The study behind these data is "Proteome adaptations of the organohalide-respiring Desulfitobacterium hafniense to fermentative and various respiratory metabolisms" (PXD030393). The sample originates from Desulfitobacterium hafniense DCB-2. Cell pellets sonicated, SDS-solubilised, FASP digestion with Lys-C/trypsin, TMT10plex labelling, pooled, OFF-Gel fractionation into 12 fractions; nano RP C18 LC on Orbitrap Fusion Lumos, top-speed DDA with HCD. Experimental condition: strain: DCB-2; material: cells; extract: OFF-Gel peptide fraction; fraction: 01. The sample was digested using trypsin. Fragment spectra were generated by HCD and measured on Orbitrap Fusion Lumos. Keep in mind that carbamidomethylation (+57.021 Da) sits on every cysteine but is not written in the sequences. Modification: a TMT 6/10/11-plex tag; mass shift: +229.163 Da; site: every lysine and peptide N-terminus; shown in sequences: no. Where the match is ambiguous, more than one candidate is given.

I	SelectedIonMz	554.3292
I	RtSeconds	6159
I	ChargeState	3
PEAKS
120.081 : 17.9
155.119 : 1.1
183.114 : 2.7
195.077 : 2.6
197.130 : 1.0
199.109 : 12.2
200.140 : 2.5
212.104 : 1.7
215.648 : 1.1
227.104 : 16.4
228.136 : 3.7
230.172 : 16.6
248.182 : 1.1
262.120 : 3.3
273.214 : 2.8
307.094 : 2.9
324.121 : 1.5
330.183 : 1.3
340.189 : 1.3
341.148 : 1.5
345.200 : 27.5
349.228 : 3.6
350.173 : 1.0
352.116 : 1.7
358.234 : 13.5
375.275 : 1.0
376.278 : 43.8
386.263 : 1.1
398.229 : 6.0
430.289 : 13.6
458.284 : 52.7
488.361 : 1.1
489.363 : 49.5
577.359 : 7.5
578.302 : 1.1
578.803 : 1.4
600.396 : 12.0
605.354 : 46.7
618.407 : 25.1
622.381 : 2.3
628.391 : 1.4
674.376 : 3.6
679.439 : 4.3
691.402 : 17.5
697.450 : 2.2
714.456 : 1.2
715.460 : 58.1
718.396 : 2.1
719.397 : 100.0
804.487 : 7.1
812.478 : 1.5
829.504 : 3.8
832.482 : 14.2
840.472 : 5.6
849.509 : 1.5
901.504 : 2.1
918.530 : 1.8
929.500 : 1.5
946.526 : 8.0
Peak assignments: 120.081 (imm(F)) | 199.109 (int. PE-CO) | 200.140 (int. NI-CO) | 212.104 (int. NP) | 227.104 (int. PE) | 228.136 (int. NI) | 230.172 (whole tag) | 262.120 (int. FN) | 340.189 (int. PEI) | 341.148 (int. NPE) | 345.200 (b1) | 349.228 (y4-H2O²⁺) | 358.234 (y4²⁺) | 376.278 (y1) | 430.289 (a2) | 458.284 (b2) | 489.363 (y2) | 577.359 (a3) | 600.396 (y3-H2O) | 605.354 (b3) | 618.407 (y3) | 691.402 (a4) | 697.450 (y4-H2O) | 715.460 (y4) | 719.397 (b4) | 804.487 (a5) | 812.478 (y5-NH3) | 829.504 (y5) | 832.482 (b5) | 918.530 (a6) | 929.500 (b6-NH3) | 946.526 (b6)
Likeliest peptide: DIFNINPEIK
Confidence: confident
Mods: only the fixed ones
Monoisotopic mass: 1659.9602 Da
Mass error: +3.4 ppm
Intensity explained: 91%
Bonds covered: 9 of 9
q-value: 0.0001
Protein's organism: Desulfitobacterium hafniense
Order not shown by the fragments: none